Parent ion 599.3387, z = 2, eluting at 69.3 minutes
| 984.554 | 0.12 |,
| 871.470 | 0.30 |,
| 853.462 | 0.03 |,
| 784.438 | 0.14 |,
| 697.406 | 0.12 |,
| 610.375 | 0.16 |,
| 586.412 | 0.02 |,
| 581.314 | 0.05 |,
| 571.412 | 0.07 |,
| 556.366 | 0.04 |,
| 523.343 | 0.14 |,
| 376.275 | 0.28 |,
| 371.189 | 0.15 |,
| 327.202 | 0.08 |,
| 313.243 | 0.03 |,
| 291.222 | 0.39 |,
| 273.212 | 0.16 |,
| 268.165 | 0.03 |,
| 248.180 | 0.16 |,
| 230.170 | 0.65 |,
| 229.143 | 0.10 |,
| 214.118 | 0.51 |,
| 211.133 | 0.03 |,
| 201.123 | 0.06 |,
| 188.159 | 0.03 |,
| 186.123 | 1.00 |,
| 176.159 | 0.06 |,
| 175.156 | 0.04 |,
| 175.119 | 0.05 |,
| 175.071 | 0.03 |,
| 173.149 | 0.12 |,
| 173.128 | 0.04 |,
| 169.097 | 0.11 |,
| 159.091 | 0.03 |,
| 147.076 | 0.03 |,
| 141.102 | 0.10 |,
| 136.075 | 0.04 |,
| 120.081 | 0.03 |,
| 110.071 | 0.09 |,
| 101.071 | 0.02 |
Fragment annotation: 120.081 [imm(F)] | 147.076 [int. SS-CO] | 173.128 [int. IS-CO] | 175.071 [int. SS] | 186.123 [a2] | 201.123 [int. IS] | 214.118 [b2] | 230.170 [cleaved tag] | 327.202 [b3] | 376.275 [y1] | 523.343 [y2] | 610.375 [y3] | 697.406 [y4] | 784.438 [y5] | 853.462 [y6-H2O] | 871.470 [y6] | 984.554 [y7]
Sequence: NVISSSSFK[+229.1629] 0.99
Chemical formula: C50[13C]4H89N12[15N]O17
Monoisotopic mass: 1196.6604 Da
Matched intensity: 66%
Backbone bonds with an ion: 7 of 8
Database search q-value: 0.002
Source protein: COP9 signalosome complex subunit 1 (Gps1, Q99LD4)
Precursor neutral mass: 1196.663 Da

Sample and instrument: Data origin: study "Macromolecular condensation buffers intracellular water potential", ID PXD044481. Sample from Mus musculus. Recorded for this sample: material: primary lung fibroblasts; tmt channels: control, hypoosmotic, hyperosmotic, low temperature, high temperature (duplicates) mixed in one run. The protease here was trypsin. Instrument: Q Exactive; fragmentation: HCD.